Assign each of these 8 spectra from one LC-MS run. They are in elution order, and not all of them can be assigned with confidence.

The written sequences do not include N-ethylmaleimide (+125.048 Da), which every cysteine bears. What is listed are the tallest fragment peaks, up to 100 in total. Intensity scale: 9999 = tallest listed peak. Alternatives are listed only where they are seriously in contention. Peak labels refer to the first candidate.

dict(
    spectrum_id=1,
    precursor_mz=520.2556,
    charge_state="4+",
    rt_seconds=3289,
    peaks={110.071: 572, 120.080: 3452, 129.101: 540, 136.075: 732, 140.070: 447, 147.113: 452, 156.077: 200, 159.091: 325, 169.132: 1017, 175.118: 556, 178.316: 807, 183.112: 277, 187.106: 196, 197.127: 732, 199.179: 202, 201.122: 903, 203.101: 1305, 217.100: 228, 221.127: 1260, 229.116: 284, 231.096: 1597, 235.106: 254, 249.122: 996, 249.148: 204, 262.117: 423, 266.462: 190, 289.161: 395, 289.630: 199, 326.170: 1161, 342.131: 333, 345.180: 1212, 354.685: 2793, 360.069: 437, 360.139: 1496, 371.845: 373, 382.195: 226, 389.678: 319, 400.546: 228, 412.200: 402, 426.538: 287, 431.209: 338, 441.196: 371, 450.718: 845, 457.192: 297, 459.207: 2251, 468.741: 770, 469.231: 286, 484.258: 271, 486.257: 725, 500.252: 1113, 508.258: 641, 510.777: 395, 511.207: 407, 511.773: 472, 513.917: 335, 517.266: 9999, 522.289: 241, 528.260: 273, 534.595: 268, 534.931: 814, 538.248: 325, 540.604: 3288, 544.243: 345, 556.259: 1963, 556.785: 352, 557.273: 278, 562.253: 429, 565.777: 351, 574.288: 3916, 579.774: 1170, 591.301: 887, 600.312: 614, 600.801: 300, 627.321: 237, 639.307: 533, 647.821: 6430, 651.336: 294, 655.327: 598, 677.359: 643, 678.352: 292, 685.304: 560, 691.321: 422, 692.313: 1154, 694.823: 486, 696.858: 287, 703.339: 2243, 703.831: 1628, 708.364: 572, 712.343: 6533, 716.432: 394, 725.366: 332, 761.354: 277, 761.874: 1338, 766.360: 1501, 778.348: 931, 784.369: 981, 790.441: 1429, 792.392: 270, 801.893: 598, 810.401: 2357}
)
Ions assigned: Imm-H at 110.071 | Imm-F at 120.080 | internal-VP-CO at 169.132 | y1 at 175.118 | internal-VP at 197.127 | internal-EV-CO at 201.122 | a2 at 203.101 | internal-EV at 229.116 | b2 at 231.096 | internal-FN at 262.117 | internal-EVP at 326.170 | b3-H2O at 342.131 | y8+++ at 345.180 | y5++ at 354.685 | b3 at 360.139 | y6++ at 412.200 | a4 at 431.209 | b4-H2O at 441.196 | b4 at 459.207 | y7++ at 468.741 | y12+++ at 508.258 | y8++ at 517.266 | b5-H2O at 538.248 | y13+++ at 540.604 | b5 at 556.259 | y9-NH3++ at 565.777 | y9++ at 574.288 | y10-NH3++ at 639.307 | y10++ at 647.821 | b6 at 655.327 | y11-H2O++ at 703.339 | y11-NH3++ at 703.831 | y5 at 708.364 | y11++ at 712.343 | y12++ at 761.874 | b7-H2O at 766.360 | b7 at 784.369 | y13-NH3++ at 801.893 | y13++ at 810.401
Assignment: TEEVPVEFNPLDH(+15.99)SHRR - long shot, 35% or TEEVPVEFNPLDHSH(+15.99)RR - long shot, 35%
The fragments leave the site open.

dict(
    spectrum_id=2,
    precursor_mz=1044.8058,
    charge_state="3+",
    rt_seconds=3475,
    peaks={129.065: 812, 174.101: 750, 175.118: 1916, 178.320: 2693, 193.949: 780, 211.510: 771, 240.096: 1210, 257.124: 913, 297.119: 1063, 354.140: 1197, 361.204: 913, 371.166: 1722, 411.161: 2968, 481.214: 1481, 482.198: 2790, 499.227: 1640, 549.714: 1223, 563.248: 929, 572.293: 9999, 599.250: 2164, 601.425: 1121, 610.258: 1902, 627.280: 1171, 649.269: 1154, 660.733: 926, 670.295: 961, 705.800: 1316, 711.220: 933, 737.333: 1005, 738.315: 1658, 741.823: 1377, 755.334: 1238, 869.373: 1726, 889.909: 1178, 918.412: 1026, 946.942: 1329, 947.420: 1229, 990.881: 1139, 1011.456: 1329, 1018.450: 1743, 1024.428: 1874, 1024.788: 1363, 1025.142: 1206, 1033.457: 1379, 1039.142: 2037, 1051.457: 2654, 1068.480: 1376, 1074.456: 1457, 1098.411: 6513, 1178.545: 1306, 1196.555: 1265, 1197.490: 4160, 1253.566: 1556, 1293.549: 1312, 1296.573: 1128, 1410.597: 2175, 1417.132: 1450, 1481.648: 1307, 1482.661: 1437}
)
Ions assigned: internal-GA at 129.065 | y1 at 175.118 | b2-NH3 at 240.096 | b2 at 257.124 | b3-NH3 at 297.119 | b4-NH3 at 354.140 | y2 at 361.204 | b4 at 371.166 | b5-NH3 at 411.161 | b6-H2O at 481.214 | b6-NH3 at 482.198 | b6 at 499.227 | y9++ at 549.714 | y4 at 572.293 | y10++ at 599.250 | b7-NH3 at 610.258 | b7 at 627.280 | y5-NH3 at 670.295 | b8-H2O at 737.333 | b8-NH3 at 738.315 | b8 at 755.334 | b10 at 869.373 | p-NH3+++ at 1039.142 | b12-NH3 at 1051.457 | b12 at 1068.480 | y9 at 1098.411 | b14-H2O at 1178.545 | b14 at 1196.555 | y10 at 1197.490 | b15 at 1253.566 | b16-NH3 at 1293.549 | y11 at 1296.573
Assignment: QQGGGAQQGGQAGAGGPSLAGTVVGNESDPNWR with an aluminium ion in place of three protons (+23.958 Da) (unlocalised) - toss-up, 40%

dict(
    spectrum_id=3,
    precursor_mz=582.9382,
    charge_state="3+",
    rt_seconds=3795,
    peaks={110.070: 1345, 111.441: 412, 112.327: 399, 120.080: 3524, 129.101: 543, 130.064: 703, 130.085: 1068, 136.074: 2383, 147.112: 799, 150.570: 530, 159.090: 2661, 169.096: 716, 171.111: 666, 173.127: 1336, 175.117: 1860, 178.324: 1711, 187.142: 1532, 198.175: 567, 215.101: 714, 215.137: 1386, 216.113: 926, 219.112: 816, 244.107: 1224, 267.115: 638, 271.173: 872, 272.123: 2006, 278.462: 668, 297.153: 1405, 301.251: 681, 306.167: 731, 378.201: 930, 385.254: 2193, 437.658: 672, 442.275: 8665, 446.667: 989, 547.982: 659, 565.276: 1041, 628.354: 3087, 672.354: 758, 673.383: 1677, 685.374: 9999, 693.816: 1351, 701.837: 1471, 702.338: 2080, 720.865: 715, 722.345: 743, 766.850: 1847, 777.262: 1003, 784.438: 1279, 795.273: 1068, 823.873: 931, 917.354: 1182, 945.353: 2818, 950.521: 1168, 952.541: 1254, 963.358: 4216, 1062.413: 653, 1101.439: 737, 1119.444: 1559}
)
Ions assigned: Imm-W at 159.090 | internal-AP at 169.096 | internal-AV at 171.111 | y1 at 175.117 | b2 at 215.101 | internal-GW-CO at 216.113 | internal-GW at 244.107 | y2-NH3 at 271.173 | b3 at 272.123 | y5-NH3++ at 306.167 | y3 at 385.254 | y4 at 442.275 | y5 at 628.354 | y6 at 685.374 | y13-H2O++ at 693.816 | y15++ at 766.850 | b8-H2O at 777.262 | y7 at 784.438 | b8 at 795.273 | b10-H2O at 945.353 | y9 at 952.541 | b10 at 963.358 | b11 at 1062.413 | b12-H2O at 1101.439 | b12 at 1119.444
Assignment: VDGAPSEDPAVGWGPIR plus an aluminium ion in place of three protons (+23.958 Da), site not determined - very likely, 90%

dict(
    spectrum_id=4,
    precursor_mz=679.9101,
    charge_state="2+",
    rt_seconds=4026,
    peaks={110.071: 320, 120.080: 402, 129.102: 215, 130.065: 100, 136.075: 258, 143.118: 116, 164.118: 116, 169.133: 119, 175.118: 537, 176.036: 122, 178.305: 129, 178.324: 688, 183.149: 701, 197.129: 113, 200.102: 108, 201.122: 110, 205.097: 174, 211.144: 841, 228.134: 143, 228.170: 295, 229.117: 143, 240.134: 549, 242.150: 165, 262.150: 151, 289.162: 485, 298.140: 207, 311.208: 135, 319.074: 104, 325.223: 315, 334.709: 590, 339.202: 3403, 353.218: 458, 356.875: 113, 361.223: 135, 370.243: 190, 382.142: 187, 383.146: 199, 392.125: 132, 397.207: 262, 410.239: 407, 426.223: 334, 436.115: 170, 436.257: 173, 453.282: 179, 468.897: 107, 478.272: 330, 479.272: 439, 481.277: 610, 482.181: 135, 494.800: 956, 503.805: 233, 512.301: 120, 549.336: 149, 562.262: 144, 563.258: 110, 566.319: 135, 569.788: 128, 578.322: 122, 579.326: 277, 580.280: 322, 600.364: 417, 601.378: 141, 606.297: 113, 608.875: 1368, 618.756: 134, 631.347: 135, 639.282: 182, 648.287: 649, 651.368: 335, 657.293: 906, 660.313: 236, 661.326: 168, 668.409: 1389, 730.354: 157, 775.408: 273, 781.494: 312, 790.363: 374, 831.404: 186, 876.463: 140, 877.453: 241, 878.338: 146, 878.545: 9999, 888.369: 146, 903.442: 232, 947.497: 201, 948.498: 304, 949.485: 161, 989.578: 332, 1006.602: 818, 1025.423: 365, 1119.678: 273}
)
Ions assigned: y1 at 175.118 | internal-PL-CO at 183.149 | internal-PL at 211.144 | b3 at 240.134 | internal-LQ at 242.150 | y2 at 262.150 | a4 at 325.223 | y6++ at 334.709 | internal-PLQ at 339.202 | b4 at 353.218 | y3 at 361.223 | internal-APLQ at 410.239 | internal-PLQP at 436.257 | a5 at 453.282 | b5 at 481.277 | y9-H2O++ at 494.800 | y9++ at 503.805 | internal-PLQPL at 549.336 | b6 at 578.322 | y11-NH3++ at 600.364 | y11++ at 608.875 | y6 at 668.409 | y7 at 781.494 | y8 at 878.545 | y9-NH3 at 989.578 | y9 at 1006.602 | y10 at 1119.678
Assignment: AAPLQPLPPIVSR - near certain, 99%
Mass error: -1.9 ppm

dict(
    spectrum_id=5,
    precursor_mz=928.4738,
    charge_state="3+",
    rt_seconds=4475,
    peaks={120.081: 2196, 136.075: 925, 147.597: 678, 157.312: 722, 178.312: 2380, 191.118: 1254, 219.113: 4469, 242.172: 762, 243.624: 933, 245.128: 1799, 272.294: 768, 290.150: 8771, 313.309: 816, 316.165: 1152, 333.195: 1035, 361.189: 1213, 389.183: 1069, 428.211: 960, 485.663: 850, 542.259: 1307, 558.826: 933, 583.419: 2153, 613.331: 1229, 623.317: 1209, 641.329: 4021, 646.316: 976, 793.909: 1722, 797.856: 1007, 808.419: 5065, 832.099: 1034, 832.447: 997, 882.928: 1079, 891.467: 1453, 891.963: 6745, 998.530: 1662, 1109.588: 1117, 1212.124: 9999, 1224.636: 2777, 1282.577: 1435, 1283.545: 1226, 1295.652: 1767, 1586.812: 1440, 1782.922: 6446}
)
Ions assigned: Imm-F at 120.081 | Imm-Y at 136.075 | a2 at 191.118 | b2 at 219.113 | b3 at 290.150 | a4 at 333.195 | b4 at 361.189 | internal-PSTAAN at 542.259 | y5 at 583.419 | b7 at 646.316 | y13++ at 793.909 | y23+++ at 832.099 | y15++ at 891.963 | y17++ at 998.530 | y9 at 1109.588 | y22++ at 1212.124 | y10 at 1224.636 | y11 at 1295.652 | y13 at 1586.812 | y15 at 1782.922
Assignment: FAAAPSTAANVPVYQAN(+0.98)EEHMPILIK - likely, 80%

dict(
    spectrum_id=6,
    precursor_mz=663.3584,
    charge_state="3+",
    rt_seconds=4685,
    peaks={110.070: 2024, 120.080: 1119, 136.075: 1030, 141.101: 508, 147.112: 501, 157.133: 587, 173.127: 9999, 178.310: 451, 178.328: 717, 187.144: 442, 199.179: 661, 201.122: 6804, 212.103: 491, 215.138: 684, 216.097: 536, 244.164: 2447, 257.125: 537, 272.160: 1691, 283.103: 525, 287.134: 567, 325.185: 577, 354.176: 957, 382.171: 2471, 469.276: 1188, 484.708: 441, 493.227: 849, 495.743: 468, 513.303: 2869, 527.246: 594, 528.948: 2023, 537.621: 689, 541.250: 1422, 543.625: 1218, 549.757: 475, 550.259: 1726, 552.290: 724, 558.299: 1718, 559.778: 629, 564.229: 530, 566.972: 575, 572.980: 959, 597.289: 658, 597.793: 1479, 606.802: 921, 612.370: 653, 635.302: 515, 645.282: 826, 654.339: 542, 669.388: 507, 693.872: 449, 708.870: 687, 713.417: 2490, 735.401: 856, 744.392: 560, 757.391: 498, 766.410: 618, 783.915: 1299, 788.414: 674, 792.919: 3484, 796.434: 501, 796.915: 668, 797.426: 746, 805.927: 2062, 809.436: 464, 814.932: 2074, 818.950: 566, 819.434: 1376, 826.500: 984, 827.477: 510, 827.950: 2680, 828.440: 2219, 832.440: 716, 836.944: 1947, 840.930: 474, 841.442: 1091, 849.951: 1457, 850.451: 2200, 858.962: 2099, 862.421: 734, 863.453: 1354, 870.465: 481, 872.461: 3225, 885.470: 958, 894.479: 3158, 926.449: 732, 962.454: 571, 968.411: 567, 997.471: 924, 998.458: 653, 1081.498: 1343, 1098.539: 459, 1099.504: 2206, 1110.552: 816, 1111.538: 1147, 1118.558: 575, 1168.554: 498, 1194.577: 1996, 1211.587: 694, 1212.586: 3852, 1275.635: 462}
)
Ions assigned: y1 at 147.112 | a2 at 173.127 | b2 at 201.122 | y2 at 244.164 | b3 at 272.160 | y9-NH3++ at 469.276 | y5 at 513.303 | y6 at 612.370 | y7 at 713.417 | y14-NH3++ at 766.410 | y8 at 826.500 | y16-H2O++ at 849.951 | y16-NH3++ at 850.451 | y16++ at 858.962 | y17-H2O++ at 885.470 | y17++ at 894.479 | b12 at 1275.635
Assignment: SLAPATVLEQQLTVPTAPK with an aluminium ion in place of three protons (+23.958 Da); the site is not settled - toss-up, 40%

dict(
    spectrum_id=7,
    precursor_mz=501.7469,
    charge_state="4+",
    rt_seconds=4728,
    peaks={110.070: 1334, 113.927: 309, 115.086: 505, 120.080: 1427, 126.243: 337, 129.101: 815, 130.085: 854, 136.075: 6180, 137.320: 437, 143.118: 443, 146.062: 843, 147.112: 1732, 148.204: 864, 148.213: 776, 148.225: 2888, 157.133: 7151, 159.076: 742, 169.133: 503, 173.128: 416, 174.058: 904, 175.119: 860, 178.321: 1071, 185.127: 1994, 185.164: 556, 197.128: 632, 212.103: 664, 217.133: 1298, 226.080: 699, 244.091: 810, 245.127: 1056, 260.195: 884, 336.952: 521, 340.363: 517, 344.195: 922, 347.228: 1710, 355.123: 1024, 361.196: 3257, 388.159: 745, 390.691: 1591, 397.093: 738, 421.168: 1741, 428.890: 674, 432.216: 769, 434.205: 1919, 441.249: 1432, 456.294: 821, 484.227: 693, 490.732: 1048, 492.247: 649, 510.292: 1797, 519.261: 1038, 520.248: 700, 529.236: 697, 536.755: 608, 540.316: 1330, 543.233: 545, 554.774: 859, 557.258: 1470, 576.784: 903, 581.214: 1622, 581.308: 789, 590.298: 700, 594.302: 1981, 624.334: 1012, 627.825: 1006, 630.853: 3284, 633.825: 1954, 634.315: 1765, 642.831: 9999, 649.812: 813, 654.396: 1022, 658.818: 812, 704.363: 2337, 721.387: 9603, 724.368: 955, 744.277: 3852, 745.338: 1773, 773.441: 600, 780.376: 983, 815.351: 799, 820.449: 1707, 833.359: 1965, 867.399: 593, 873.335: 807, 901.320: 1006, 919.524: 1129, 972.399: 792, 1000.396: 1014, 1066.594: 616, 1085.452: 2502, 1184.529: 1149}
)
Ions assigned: Imm-F at 120.080 | y1-H2O at 129.101 | y1-NH3 at 130.085 | Imm-Y at 136.075 | y1 at 147.112 | a2 at 157.133 | internal-VP-CO at 169.133 | b2 at 185.127 | internal-VP at 197.128 | internal-PN at 212.103 | internal-PF-CO at 217.133 | internal-NE-H2O at 226.080 | internal-NE at 244.091 | internal-PF at 245.127 | y2 at 260.195 | internal-PFV at 344.195 | y3 at 347.228 | y6++ at 361.196 | internal-E(+23.96)NE at 397.093 | internal-PPFV at 441.249 | y4 at 510.292 | internal-PPFVV at 540.316 | b5 at 581.214 | y5 at 624.334 | y11++ at 630.853 | y6-NH3 at 704.363 | y6 at 721.387 | b6 at 744.277 | y7 at 820.449 | y8 at 919.524 | y9 at 1066.594 | b9 at 1085.452 | b10 at 1184.529
Assignment: ALENEYPPFVVPNYSIK and an aluminium ion in place of three protons (+23.958 Da), position not fixed by the fragments - very likely, 90%

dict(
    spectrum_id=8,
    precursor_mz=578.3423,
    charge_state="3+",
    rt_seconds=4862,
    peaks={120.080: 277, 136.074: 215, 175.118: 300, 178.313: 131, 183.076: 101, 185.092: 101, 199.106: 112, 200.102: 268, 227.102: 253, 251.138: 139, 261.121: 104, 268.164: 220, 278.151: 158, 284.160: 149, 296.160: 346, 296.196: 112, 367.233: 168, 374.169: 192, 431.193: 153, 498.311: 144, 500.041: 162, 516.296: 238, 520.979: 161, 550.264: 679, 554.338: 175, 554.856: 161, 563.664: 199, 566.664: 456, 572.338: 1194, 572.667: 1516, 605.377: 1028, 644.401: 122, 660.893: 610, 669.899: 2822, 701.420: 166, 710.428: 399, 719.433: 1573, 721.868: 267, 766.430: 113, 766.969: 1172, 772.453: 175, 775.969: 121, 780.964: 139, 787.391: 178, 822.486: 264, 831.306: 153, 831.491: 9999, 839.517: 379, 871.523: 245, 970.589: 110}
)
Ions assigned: y1 at 175.118 | b2 at 183.076 | a3 at 268.164 | b3-H2O at 278.151 | b3 at 296.160 | y8++ at 498.311 | y4 at 516.296 | y9++ at 554.856 | p-H2O+++ at 572.338 | p-NH3+++ at 572.667 | y10++ at 605.377 | y11-H2O++ at 660.893 | y11++ at 669.899 | y12-H2O++ at 710.428 | y12++ at 719.433 | y13-H2O++ at 766.969 | y13++ at 775.969 | y7-NH3 at 822.486 | y14++ at 831.491 | y7 at 839.517
Assignment: AQ(-17.03)LVETIRPILPMIR - likely, 70%

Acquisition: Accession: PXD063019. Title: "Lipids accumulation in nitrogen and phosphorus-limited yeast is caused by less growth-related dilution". Organisms in this study: Yarrowia lipolytica and Rhodotorula toruloides. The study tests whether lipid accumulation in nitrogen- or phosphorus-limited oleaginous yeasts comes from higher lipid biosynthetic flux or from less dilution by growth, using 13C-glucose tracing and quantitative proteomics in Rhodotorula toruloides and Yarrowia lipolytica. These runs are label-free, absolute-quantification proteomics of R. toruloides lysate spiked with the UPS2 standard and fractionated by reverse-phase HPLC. Enzymatic digestion was performed using trypsin. Fragmentation: HCD.